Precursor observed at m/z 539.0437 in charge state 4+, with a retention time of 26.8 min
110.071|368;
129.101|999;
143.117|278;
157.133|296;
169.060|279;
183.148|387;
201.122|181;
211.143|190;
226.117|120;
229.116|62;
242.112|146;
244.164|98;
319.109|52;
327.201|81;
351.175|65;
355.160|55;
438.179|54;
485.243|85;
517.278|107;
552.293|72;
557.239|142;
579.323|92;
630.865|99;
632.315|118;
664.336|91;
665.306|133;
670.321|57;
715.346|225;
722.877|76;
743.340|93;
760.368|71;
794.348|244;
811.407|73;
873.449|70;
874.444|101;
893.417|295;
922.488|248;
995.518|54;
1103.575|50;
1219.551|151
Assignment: not identified

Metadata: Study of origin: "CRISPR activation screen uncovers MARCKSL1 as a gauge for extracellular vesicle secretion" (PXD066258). Material from Homo sapiens was analysed. For digestion, trypsin was used. The method of fragmentation was HCD.